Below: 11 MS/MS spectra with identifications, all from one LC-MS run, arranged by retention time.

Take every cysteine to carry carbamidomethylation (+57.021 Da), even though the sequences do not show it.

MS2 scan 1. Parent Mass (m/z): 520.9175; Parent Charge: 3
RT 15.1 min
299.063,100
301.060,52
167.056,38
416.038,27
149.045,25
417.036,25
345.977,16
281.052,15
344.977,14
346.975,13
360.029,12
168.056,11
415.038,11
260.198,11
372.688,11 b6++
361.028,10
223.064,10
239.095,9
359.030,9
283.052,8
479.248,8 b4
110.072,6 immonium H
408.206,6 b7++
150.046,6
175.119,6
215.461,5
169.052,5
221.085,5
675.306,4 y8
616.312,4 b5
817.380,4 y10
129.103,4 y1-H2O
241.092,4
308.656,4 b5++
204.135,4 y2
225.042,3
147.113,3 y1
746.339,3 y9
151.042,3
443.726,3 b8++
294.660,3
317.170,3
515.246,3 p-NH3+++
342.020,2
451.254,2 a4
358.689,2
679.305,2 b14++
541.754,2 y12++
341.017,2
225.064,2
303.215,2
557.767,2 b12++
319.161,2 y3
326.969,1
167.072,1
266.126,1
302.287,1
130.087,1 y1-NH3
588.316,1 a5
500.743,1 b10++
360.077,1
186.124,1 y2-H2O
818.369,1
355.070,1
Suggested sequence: RGQHHQAAGGGGQDGK
How sure: very likely, 90%

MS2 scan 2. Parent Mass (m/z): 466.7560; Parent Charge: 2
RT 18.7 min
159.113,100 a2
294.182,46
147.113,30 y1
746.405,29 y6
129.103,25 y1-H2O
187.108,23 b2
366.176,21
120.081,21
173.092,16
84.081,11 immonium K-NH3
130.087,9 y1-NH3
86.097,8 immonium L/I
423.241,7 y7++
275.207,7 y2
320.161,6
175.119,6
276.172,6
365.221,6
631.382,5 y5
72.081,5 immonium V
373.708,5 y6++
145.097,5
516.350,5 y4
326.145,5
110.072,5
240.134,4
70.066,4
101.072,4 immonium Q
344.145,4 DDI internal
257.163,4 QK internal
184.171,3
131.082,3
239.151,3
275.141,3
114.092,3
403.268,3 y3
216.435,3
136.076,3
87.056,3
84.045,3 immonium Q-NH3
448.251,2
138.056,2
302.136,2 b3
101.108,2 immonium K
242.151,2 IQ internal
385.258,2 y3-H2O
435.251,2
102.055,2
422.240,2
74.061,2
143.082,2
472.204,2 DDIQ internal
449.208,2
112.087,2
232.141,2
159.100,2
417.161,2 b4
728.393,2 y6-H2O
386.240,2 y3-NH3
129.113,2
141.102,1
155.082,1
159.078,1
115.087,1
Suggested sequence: SVDDIQKK
How sure: near certain, 99%

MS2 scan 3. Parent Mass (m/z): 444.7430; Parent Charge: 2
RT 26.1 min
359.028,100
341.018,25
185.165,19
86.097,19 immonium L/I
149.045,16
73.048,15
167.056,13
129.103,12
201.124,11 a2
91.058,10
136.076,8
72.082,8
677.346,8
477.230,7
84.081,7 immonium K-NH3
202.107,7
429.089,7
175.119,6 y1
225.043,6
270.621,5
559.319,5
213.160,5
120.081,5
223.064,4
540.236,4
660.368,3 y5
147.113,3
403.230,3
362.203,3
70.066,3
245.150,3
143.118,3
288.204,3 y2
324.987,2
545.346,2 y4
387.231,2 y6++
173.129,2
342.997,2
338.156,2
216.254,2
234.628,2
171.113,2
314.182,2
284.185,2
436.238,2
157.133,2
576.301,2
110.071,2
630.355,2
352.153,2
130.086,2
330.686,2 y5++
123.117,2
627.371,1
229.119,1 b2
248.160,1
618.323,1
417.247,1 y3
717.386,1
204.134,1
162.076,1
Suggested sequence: DLDKEIR
How sure: very likely, 85%
Lower-ranked matches: DIEKDIR - long shot, 5%

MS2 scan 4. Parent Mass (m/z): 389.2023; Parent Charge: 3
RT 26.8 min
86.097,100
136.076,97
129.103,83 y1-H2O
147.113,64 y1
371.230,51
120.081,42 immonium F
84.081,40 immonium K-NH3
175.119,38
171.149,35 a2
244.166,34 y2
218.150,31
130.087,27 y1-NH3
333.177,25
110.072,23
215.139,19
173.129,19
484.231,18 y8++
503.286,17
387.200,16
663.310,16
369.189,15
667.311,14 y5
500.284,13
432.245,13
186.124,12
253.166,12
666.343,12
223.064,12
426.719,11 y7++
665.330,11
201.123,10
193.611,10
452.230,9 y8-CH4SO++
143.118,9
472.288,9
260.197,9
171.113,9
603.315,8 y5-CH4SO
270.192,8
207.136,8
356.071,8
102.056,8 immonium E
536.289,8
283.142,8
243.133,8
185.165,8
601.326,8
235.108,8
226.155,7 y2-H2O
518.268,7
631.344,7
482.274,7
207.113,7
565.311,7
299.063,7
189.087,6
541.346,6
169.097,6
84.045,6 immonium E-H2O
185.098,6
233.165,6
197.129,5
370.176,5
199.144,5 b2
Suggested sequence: VVDGKFM(ox)EPK
How sure: near certain, 99%

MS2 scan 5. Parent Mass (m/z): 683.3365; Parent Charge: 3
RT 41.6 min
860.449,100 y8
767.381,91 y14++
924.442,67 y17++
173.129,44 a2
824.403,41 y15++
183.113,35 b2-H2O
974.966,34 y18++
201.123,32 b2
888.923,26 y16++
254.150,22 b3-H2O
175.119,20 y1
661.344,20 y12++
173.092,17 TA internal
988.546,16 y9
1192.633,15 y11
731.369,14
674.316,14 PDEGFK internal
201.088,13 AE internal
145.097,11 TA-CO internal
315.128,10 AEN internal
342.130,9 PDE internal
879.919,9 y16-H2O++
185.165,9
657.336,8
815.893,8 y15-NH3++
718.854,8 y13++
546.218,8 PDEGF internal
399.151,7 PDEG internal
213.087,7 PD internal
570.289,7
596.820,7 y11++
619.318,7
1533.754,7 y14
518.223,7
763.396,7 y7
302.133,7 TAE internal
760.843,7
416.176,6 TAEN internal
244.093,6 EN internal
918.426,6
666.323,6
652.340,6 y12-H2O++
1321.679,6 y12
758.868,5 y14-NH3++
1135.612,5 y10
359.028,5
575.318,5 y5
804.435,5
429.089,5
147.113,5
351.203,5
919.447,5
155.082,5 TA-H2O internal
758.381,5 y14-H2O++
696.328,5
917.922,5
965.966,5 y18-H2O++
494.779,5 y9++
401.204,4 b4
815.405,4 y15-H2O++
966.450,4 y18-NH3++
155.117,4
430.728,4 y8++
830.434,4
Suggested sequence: VTAENPDEGFKPTSGTIER
How sure: near certain, 99%

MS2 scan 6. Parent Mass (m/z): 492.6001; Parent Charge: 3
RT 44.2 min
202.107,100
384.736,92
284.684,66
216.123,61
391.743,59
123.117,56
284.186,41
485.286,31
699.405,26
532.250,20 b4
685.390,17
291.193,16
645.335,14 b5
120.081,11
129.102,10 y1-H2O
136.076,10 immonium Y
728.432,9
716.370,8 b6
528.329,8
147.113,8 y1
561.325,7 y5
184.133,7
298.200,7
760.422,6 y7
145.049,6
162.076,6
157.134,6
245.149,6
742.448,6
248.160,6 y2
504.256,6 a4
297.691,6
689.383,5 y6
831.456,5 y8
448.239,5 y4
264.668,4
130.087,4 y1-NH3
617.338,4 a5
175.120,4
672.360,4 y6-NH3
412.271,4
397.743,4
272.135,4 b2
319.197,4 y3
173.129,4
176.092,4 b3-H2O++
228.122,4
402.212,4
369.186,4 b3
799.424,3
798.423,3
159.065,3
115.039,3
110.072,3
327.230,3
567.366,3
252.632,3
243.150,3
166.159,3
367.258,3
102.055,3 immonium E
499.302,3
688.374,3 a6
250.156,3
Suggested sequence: RDPYLAAQLEATK
How sure: very likely, 90%

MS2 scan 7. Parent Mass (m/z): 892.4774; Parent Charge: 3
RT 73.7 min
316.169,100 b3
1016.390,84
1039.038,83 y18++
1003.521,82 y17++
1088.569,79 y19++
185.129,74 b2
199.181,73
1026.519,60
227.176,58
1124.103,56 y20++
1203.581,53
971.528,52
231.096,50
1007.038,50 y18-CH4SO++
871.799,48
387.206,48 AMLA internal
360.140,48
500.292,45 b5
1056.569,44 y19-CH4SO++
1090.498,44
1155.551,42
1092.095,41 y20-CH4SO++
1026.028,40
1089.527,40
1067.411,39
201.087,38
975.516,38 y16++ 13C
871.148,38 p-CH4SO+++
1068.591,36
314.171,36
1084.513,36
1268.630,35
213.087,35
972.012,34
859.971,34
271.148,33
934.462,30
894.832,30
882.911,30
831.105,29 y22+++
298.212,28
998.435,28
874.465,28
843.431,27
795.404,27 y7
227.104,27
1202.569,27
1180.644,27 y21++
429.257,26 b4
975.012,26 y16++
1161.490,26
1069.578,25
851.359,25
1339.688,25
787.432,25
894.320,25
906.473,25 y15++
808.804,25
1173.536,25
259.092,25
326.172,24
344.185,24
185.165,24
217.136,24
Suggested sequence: IAMLAVAGHLTQQNYRLPGM(ox)LSFK
How sure: very likely, 90%

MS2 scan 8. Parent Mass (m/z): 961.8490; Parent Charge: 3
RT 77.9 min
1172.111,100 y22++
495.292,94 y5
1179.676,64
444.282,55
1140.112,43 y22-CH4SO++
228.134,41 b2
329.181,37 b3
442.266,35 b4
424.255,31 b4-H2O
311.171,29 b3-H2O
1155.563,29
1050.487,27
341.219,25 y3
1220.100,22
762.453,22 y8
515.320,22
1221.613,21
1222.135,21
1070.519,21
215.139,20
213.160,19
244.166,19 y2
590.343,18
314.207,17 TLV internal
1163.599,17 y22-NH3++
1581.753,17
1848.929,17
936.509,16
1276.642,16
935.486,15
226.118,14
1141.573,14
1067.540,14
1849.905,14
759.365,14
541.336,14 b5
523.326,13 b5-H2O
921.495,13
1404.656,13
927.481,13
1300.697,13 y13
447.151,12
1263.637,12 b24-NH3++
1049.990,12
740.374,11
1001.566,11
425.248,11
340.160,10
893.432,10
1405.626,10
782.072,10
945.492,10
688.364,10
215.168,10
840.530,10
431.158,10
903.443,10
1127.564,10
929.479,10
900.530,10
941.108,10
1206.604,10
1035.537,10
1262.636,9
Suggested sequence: VQTLVPLTLNM(ox)DELSHSQVGPIPGPPK
How sure: very likely, 90%

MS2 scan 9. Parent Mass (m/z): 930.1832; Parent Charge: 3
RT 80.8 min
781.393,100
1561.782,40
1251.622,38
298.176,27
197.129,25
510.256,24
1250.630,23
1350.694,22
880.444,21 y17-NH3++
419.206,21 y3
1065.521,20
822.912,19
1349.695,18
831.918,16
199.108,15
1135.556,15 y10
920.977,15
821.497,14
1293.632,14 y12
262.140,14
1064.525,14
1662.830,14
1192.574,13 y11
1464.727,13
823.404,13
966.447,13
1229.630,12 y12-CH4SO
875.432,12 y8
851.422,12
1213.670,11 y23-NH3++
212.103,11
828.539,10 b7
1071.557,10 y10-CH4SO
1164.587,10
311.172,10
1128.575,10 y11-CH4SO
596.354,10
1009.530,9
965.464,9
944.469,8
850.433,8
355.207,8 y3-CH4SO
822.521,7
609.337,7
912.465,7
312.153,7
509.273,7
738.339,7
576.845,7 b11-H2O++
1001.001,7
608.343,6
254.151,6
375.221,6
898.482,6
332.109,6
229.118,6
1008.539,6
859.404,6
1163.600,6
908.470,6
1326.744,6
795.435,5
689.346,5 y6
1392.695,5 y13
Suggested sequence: VVFLKQLPSGTLLVTGPYSVNGVPM(ox)R
How sure: very likely, 90%

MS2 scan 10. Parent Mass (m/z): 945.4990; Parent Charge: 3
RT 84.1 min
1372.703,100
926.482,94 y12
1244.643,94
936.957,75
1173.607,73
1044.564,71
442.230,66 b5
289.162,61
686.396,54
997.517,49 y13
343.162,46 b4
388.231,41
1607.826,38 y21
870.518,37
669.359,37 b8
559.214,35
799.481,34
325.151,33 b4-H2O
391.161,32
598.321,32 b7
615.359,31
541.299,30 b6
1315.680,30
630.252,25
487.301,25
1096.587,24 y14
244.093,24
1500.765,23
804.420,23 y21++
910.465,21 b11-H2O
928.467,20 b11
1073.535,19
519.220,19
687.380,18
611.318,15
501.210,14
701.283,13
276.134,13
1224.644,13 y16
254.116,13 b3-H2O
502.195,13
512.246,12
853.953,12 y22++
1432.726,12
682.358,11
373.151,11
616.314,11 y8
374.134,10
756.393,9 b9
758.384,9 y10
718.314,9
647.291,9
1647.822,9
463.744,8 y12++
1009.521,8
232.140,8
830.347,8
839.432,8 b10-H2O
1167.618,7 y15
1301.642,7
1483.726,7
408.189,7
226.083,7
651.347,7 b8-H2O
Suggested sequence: (ac)-AASAVVGASTASIVPTGGAGAVAPAAAGAGAGGAR
How sure: very likely, 90%

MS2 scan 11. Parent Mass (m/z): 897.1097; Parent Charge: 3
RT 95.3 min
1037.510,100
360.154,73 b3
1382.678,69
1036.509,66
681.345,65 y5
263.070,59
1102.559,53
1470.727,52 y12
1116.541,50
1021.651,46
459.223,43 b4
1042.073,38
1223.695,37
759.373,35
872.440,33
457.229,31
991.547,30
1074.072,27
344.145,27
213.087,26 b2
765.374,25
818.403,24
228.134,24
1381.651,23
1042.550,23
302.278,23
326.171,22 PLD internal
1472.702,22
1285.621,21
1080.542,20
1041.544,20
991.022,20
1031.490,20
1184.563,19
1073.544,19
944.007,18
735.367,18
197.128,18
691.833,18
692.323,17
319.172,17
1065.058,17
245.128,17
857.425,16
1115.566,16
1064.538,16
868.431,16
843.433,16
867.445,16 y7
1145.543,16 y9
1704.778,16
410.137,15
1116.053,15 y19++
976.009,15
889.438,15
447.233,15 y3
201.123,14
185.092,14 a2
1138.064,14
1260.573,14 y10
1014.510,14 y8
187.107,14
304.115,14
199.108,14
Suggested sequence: DPFVIGDQLSFPLDMFSVPHHYK
How sure: very likely, 90%

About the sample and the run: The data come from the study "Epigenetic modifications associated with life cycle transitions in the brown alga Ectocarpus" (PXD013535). This sample is of Ectocarpus siliculosus origin. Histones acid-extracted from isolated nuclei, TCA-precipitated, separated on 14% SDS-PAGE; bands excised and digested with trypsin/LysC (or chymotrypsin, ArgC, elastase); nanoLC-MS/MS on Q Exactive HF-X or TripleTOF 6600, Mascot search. Experimental condition: strain: Ec32; material: histones from isolated nuclei; extract: acid-extracted histones, SDS-PAGE gel band, protease digest. Peptides were generated by digestion with trypsin. Recorded with HCD fragmentation (instrument: Q Exactive HF-X).